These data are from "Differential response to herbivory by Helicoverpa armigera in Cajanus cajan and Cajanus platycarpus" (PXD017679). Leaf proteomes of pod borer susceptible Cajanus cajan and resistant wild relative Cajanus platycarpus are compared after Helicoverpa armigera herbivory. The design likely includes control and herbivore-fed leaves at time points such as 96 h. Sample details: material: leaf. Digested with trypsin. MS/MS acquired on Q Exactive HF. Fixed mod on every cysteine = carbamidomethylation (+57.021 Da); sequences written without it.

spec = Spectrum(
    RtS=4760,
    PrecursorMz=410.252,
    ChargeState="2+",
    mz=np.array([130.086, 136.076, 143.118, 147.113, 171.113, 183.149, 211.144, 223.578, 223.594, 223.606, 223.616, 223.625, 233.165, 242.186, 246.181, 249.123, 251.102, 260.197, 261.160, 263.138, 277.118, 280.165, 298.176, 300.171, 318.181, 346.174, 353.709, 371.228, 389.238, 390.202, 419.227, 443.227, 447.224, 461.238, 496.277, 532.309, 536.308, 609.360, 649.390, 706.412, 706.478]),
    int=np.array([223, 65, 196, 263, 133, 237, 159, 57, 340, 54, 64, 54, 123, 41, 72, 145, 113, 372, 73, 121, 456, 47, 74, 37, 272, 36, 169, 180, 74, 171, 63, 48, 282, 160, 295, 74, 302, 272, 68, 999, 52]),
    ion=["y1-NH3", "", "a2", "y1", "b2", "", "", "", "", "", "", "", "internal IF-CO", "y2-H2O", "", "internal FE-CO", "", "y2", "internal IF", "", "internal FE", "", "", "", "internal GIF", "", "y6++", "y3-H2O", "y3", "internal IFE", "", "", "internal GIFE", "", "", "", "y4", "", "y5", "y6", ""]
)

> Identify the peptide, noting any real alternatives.
IGIFELK
P(correct): 0.99
Alternative assignments: none

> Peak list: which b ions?
b2.

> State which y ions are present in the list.
y1, y2, y3, y4, y5 and y6.